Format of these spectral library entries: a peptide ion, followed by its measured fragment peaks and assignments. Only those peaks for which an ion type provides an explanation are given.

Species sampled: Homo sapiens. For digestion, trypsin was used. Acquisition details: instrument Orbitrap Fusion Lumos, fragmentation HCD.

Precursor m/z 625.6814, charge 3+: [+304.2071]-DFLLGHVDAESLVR
110.07 704 immonium H
120.08 115 immonium F
167.09 162 int. GH-CO
175.12 218 y_1
195.09 143 int. GH
209.14 93 int. HV-CO
237.13 56 int. HV
257.16 39 y_2-NH3
305.21 73 cleaved tag
308.17 47 int. LGH
420.24 219 b_1
474.30 177 y_4
494.28 271 b_6²⁺
513.27 219 y_9²⁺
539.32 58 a_2
541.78 84 y_10²⁺
543.82 40 b_7²⁺
567.31 463 b_2
598.32 40 y_11²⁺
601.33 153 b_8²⁺
603.35 80 y_5
636.85 45 b_9²⁺
652.40 138 a_3
674.38 457 y_6
680.39 653 b_3
701.37 42 b_10²⁺
728.40 38 y_13²⁺
735.88 64 b_11-H2O²⁺
744.89 42 b_11²⁺
765.48 55 a_4
789.41 991 y_7
793.48 312 b_4
850.50 999 b_5
888.48 858 y_8
1025.54 166 y_9
1082.56 518 y_10
1195.64 175 y_11
1308.72 38 y_12
Posterior probability: 99%